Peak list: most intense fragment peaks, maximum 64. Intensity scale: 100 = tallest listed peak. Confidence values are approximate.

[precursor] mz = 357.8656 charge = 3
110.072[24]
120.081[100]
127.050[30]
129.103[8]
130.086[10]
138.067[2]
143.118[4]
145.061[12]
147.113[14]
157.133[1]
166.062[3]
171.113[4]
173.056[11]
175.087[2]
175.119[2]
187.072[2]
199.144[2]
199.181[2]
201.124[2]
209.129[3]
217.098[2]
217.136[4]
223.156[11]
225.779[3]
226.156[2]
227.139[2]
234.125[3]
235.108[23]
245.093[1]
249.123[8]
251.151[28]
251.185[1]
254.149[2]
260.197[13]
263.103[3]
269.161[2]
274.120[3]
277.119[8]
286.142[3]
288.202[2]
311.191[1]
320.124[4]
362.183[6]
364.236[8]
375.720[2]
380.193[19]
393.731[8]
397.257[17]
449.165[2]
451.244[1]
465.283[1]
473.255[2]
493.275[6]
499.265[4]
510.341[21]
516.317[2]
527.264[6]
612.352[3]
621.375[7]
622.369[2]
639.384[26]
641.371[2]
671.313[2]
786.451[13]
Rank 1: IGDFELHLK (prob. 99%)
Elemental formula: C50H78N12O14
Calculated mass: 1070.5760 Da
Error: -1.0 ppm
Bonds covered: 7 of 8
Residues the ladder does not order: I1-G2
Peak labels:
- 110.07: immonium H
- 120.08: immonium F
- 129.10: y1-H2O
- 130.09: y1-NH3
- 143.12: a2
- 145.06: int GD-CO
- 147.11: y1
- 171.11: b2
- 173.06: int GD
- 223.16: int LH-CO
- 235.11: int DF-CO
- 249.12: int FE-CO
- 251.15: int LH
- 260.20: y2
- 263.10: int DF
- 277.12: int FE
- 286.14: b3
- 311.19: y5-H2O++
- 320.12: int GDF
- 362.18: int ELH-H2O
- 364.24: int LHL
- 380.19: int ELH
- 393.73: y6++
- 397.26: y3
- 449.17: int GDFE
- 451.24: y7++
- 493.28: int ELHL
- 510.34: y4
- 527.26: int FELH
- 621.38: y5-H2O
- 639.38: y5
- 786.45: y6

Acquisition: The proteins underwent trypsin digestion. Fragmentation = HCD.